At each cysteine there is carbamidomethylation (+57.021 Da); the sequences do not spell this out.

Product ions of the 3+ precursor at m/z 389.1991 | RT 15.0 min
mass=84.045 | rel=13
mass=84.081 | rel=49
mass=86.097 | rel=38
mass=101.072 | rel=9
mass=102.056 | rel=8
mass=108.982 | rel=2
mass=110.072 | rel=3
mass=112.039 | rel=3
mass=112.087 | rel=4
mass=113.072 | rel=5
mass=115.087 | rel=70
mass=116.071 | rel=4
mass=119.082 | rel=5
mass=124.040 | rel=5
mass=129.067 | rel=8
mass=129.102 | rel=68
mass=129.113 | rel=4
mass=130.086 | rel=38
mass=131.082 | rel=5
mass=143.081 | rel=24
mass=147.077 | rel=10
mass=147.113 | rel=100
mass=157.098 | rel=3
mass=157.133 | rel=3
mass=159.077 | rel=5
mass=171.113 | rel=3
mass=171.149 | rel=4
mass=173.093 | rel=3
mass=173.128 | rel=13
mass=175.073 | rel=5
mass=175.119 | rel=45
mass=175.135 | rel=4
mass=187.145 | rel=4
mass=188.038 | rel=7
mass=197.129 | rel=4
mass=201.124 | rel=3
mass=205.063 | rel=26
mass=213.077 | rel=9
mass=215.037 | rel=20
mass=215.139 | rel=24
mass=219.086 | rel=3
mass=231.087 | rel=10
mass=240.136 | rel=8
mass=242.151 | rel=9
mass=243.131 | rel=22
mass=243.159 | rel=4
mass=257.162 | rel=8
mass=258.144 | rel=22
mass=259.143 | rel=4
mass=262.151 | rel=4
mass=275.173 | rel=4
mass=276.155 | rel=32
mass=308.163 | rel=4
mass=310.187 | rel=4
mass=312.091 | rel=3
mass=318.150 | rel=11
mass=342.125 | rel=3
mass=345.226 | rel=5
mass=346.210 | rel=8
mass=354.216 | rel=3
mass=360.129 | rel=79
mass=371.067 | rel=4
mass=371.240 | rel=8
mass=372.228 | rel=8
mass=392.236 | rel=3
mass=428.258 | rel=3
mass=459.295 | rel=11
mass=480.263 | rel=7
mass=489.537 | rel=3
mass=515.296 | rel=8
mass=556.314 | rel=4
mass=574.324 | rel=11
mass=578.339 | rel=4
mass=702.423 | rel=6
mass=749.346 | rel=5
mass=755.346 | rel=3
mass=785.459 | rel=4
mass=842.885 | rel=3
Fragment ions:
  147.11 y1 +K
  275.17 y2 +Q
  346.21 y3 +A
  459.30 y4 +L
  574.32 y5 +D
  702.42 y6 +K
  143.08 b2 +AA
  129.10 y1-H2O
  130.09 y1-NH3
  257.16 y2-H2O
  258.14 y2-NH3
  556.31 y5-H2O
  785.46 y7-CH4SO
  115.09 a2
  84.05 immonium Q-NH3
  84.08 immonium K-NH3
  86.10 immonium L/I
  101.07 immonium Q
Plausible peptides:
1. AASSM(ox)KDLAQK [confident, 99%]
Formula: C47H84N14O18S
Share of listed intensity explained: 48%
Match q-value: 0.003
Precursor neutral mass: 1164.575 Da

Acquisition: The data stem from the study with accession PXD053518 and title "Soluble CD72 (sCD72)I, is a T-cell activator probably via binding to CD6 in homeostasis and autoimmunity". The sample was taken from Homo sapiens. Sample details: material: activated CD4+ T cells; clinical group: healthy; extract: anti-V5 immunoprecipitation, in-gel tryptic digest. Protease: trypsin. Spectra were recorded on Q Exactive HF using HCD fragmentation.